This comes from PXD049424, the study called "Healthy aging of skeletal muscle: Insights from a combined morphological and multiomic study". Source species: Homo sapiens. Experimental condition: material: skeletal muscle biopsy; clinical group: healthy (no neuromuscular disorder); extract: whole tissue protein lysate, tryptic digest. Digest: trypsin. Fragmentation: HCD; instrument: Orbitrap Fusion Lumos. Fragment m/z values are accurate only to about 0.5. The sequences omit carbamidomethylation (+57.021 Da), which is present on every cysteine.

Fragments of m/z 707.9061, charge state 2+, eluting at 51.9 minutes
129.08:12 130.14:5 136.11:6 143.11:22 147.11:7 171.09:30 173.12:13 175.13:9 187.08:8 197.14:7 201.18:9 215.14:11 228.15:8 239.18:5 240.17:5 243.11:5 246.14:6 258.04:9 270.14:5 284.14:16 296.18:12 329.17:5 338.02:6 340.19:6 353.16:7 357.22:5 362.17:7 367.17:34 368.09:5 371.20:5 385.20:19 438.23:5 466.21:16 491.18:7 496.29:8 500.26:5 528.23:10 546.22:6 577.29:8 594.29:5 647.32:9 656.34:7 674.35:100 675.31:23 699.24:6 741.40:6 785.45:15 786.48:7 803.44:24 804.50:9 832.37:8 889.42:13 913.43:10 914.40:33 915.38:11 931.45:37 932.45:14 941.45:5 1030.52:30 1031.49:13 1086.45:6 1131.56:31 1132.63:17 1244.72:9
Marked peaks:
m/z 147.11: y1 +K
m/z 246.14: y2 +V
m/z 577.29: y5 +PSF
m/z 674.35: y6 +P
m/z 803.44: y7 +E
m/z 931.45: y8 +Q
m/z 1030.52: y9 +V
m/z 1131.56: y10 +T
m/z 1244.72: y11 +L
m/z 171.09: b2 +AV
m/z 284.14: b3 +L
m/z 385.20: b4 +T
m/z 741.40: b7 +VQE
m/z 129.08: y1-H2O
m/z 228.15: y2-H2O
m/z 656.34: y6-H2O
m/z 785.45: y7-H2O
m/z 913.43: y8-H2O
m/z 914.40: y8-NH3
m/z 367.17: b4-H2O
m/z 594.29: b6-H2O
m/z 143.11: a2
m/z 357.22: a4
m/z 466.21: b5-H2O or y8²⁺
m/z 368.09: b4-H2O+i
m/z 675.31: y6+i
m/z 786.48: y7-H2O+i
m/z 804.50: y7+i
m/z 915.38: y8-NH3+i
m/z 932.45: y8+i
m/z 1031.49: y9+i
m/z 1132.63: y10+i
Call: AVLTVQEPPSFVK
Confidence: probable, 90%
Competing matches: none
Molecular formula: C66H107N15O19
Calculated mass: 1413.7868 Da
Share of listed intensity explained: 72%
Bond coverage: 9 of 12
From protein: Titin (TTN, Q8WZ42)
Location: 6812-6824
Species: Homo sapiens
Measured neutral mass: 1413.798 Da
Order not shown by the fragments: A1-V2, P9-F11